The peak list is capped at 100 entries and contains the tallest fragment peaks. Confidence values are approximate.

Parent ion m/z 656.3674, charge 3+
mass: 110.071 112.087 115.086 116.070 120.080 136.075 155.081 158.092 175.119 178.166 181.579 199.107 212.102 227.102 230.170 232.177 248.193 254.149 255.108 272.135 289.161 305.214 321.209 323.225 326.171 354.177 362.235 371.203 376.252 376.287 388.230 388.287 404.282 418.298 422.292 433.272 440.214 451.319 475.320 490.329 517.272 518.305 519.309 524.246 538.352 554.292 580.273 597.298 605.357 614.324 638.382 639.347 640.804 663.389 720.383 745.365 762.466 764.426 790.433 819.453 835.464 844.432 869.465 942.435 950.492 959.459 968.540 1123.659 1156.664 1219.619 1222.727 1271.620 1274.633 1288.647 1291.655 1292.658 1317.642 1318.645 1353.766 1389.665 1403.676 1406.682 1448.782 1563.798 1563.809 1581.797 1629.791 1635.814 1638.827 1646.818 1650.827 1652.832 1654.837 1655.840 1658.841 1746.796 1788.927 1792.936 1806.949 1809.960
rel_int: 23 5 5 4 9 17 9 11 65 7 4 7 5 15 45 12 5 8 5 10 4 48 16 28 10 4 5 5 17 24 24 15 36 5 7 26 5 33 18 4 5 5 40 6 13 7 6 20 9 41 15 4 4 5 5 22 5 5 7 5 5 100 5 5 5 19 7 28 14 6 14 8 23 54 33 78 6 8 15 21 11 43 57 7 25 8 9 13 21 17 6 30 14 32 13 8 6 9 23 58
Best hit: [+304.2071]-VDGK[+304.2071]DVMPEVNR (confidence 99%)
Molecular formula: C72[13C]14H145N19[15N]4O26S
Precursor mass error: +0.0 ppm
Observed mass: 1966.080 Da
Order not fixed by the main ion series: G3-K4
Fragment matches: 112.09 Imm-R-NH3, 158.09 y1-NH3, 175.12 y1, 272.14 y2-NH3, 289.16 y2, 305.21 cleaved tag, 326.17 int. PEV, 371.20 y3-NH3, 376.29 a1, 388.23 y3, 404.28 b1, 440.21 int. PEVN, 517.27 y4, 519.31 b2, 597.30 y5-NH3, 605.36 int. DGK[+304.2071], 614.32 y5, 720.38 int. DGK[+304.2071]D, 745.37 y6, 790.43 b9^2, 844.43 y7, 942.44 y8-NH3, 959.46 y8, 1123.66 b5, 1222.73 b6, 1353.77 b7, 1448.78 y10, 1563.81 y11

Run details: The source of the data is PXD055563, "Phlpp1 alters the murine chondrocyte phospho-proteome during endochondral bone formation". The analysed material came from Mus musculus. Conditions of this sample: material: chondrocytes; extract: total protein (unenriched); fraction: 01. Digestion of the proteins employed trypsin. Recorded on Orbitrap Fusion Lumos.